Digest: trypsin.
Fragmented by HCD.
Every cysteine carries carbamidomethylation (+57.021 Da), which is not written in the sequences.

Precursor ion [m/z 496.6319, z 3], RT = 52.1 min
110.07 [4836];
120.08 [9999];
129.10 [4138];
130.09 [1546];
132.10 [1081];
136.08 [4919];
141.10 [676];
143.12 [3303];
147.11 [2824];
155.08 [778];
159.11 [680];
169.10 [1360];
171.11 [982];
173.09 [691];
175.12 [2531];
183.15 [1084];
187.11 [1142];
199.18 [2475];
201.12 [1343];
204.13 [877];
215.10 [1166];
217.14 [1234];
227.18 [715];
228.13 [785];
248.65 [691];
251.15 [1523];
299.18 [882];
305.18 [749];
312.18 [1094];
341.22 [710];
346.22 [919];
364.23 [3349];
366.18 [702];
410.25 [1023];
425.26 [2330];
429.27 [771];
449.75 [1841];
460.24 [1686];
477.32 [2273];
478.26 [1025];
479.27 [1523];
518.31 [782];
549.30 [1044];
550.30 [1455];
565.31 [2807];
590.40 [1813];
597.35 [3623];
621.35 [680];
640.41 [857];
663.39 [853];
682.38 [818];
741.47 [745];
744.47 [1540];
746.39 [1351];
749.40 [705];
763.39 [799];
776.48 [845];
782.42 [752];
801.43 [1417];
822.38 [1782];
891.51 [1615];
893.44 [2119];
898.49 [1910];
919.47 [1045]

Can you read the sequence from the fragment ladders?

Precursor m/z 496.6319, charge 3+, neutral mass 1486.874 Da.

y series, C-terminal residue first, counted from water plus a proton (19.018):
y1 175.12: +156.10 = R
y2 312.18: +137.06 = H
y3 425.26: +113.08 = L/I
y5 597.35: +172.09 = a gap consistent with A + T
y7 801.43: +204.08 = a gap consistent with F + G
y8 898.49: +97.06 = P
From the end of the y ladder to the whole peptide (MH+): 589.39 = an unassigned stretch

From a start of one proton (1.007), the b ions read from the N-terminal end:
b2 227.18: +226.17 = a gap consistent with L/I + L/I
b3 364.23: +137.05 = H
b4 477.32: +113.09 = L/I
b5 590.40: +113.08 = L/I
b7 744.47: +154.07 = a gap consistent with G + P

Joining the ladders at b 744.47 and y 801.43: 57.01 = G
Joining the ladders at b 744.47 and y 597.35: 147.07 = F

Sequence with mass gaps: [226.17]HLLPGF[172.09]LHR. L is written for L/I.

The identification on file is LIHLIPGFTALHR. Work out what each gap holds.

226.17 = LI (calculated 226.168)
172.09 = TA (calculated 172.085)
Total: 1486.877 Da calculated, 1486.874 Da from the precursor.

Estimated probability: 99%
Labelled peaks:
- immonium H, 110.07
- immonium F, 120.08
- int. PG, 155.08
- int. TA, 173.09
- y1, 175.12
- a2, 199.18
- b2, 227.18
- y4++, 248.65
- int. IH, 251.15
- y5++, 299.18
- y2, 312.18
- b3-H2O, 346.22
- b3, 364.23
- y3, 425.26
- y8++, 449.75
- b4, 477.32
- y4-NH3, 479.27
- b5, 590.40
- y5, 597.35
- b7, 744.47
- y7, 801.43
- y8, 898.49